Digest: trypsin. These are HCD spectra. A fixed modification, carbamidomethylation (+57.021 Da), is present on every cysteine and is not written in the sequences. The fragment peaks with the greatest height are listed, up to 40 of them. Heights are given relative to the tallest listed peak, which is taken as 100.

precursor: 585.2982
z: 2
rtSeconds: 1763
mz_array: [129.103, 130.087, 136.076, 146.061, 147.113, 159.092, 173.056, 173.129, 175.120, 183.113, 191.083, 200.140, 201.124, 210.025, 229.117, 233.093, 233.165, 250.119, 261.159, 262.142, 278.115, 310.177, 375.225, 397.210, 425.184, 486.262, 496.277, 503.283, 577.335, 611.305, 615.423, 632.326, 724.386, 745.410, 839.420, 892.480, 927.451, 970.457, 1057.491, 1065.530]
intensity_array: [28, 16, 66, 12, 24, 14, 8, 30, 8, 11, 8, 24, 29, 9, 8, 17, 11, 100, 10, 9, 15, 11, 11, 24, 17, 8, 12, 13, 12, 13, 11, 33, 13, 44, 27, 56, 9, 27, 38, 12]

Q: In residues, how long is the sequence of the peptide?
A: Peptide length = 9 residues.

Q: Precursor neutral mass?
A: Mass (neutral) 1168.582 Da, computed as (m/z − 1.00728) × 2.

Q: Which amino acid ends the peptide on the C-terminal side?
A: The residue is lysine (K).

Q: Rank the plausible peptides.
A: NYFIEQLDK, 99%

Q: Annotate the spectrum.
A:
* 129.10 = y(1)-H2O
* 130.09 = y(1)-NH3
* 136.08 = imm. Y
* 147.11 = y(1)
* 201.12 = int(LD-CO)
* 229.12 = int(LD)
* 233.17 = int(FI-CO)
* 250.12 = a(2)
* 261.16 = int(FI)
* 262.14 = y(2)
* 278.12 = b(2)
* 375.23 = y(3)
* 425.18 = b(3)
* 486.26 = y(4)-NH3
* 503.28 = y(4)
* 632.33 = y(5)
* 745.41 = y(6)
* 892.48 = y(7)

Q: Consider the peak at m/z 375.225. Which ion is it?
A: Peak at m/z 375.225, assigned y(3): the last 3 residues (LDK), charge 1+.